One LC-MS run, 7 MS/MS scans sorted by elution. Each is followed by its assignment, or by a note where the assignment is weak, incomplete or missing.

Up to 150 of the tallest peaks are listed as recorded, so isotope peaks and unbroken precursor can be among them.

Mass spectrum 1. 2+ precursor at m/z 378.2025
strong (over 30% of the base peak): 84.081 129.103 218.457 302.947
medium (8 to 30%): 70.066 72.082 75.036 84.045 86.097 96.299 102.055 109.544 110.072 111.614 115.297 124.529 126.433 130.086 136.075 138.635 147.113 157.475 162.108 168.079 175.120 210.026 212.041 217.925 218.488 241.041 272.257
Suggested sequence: no reliable match

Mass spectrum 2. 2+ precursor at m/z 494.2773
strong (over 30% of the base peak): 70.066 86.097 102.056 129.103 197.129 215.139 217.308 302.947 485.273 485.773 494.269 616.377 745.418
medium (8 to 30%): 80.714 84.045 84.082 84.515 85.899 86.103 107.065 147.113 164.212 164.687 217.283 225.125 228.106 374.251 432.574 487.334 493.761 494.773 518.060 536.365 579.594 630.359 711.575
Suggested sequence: no reliable match

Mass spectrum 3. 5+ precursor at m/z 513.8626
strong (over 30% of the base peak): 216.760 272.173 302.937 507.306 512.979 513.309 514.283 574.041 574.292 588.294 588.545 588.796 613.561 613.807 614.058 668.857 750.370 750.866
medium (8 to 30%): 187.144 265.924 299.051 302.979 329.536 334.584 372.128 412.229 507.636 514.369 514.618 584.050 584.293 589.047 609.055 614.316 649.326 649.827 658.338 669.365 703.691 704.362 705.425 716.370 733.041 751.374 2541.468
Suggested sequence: no confident match

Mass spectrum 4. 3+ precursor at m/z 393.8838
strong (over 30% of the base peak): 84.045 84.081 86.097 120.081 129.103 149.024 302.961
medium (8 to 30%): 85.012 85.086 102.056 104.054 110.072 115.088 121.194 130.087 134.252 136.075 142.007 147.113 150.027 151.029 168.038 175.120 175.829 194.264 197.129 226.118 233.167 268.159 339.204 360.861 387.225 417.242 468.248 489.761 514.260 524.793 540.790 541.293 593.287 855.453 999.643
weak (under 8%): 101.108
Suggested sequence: VPQIEVETHK [0.85]
Precursor error: +0.0 ppm
Explained intensity: 56%
Peak annotations: 147.113 y1; 514.260 y4; 855.453 y7; 540.790 y9^2+; 360.861 y9^3+; 197.129 b2; 129.103 y1-H2O; 130.087 y1-NH3; 339.204 internal PQI; 468.248 internal PQIE; 84.045 immonium E-H2O; 84.081 immonium K-NH3; 86.097 immonium L/I; 101.108 immonium K; 102.056 immonium E; 110.072 immonium H; 85.086 immonium K-NH3 M+1; 541.293 y9^2+ M+1

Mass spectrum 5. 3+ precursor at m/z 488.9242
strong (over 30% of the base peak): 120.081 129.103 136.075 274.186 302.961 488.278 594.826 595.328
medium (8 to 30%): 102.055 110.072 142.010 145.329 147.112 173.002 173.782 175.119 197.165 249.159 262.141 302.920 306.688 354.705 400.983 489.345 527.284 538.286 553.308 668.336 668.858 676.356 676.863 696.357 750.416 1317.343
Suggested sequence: TPKEAIEGTYIDK [0.90]
Precursor error: -0.0 ppm
Explained intensity: 29%
Peak annotations: 147.112 y1; 262.141 y2; 538.286 y4; 696.357 y6; 527.284 b5; 129.103 y1-H2O; 102.055 immonium E; 136.075 immonium Y

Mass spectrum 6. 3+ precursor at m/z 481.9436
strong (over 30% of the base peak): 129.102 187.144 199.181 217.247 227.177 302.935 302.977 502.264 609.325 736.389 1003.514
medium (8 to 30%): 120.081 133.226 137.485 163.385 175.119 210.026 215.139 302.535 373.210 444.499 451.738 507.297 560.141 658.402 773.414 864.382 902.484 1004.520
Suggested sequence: KKALEEDLNQKK [0.35]
Peak annotations: 373.210 y6^2+; 1003.514 y8; 502.264 y8^2+; 129.102 b2^2+; 1004.520 y8 M+1

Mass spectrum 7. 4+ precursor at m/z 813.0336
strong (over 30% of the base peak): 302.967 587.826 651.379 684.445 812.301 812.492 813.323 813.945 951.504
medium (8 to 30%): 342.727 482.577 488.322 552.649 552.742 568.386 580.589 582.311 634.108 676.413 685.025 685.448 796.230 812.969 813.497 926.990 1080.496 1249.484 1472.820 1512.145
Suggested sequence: not identified

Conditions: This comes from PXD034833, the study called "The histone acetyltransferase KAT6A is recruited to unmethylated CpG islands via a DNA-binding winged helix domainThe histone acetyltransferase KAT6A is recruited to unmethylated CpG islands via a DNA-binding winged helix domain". The sample analysed here came from Homo sapiens. Affinity purification–mass spectrometry to identify interaction partners of the histone acetyltransferase KAT6A. FLAG-HA-tagged wild-type KAT6A, a winged helix WH1 KQ-AA DNA-binding mutant and a FLAG-HA-GFP control were stably expressed in HEK293 cells and immunoprecipitated, in biological triplicates. Whole cell NP-40 extracts; FLAG M2 agarose immunoprecipitation; on-bead trypsin digestion after reduction/alkylation; nanoLC C18 25 cm, 50-min gradient; Q Exactive HF data-dependent top10 acquisition, label free. Digestion was done with trypsin. Instrument: Q Exactive HF; fragmentation: HCD.